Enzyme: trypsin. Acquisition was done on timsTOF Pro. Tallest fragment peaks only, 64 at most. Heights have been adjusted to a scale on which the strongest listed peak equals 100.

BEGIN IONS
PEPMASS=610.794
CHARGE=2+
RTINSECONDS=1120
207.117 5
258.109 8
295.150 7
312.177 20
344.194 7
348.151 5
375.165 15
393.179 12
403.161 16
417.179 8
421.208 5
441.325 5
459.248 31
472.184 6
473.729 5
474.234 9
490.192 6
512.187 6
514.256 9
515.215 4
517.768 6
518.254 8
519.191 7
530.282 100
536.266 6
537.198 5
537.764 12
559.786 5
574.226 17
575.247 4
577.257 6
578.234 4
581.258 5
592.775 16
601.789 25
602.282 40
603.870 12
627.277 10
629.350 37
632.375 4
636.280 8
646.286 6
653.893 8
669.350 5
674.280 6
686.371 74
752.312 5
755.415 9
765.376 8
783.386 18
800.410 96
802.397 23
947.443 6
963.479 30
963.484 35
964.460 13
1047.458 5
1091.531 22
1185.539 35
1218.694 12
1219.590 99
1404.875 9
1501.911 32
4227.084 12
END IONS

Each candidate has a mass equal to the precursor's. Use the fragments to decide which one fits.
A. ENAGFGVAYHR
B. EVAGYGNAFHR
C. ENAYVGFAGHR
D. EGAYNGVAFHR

D.

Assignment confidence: almost certain, 99%
Labelled peaks: 530.28: y4, 800.41: y7, 686.37: y6, 602.28: parent-NH3^2, 629.35: y5, 459.25: y3, 963.48: y8, 601.79: parent-H2O^2, 1091.53: y10, 312.18: y2, 783.39: y7-NH3, 574.23: b6-H2O, 403.16: b4-H2O, 537.76: y10-NH3^2, 258.11: b3, 295.15: y2-NH3, 674.28: b7-NH3, 517.77: y9^2, 669.35: y6-NH3, 473.73: y8-NH3^2, 515.22: b10-NH3^2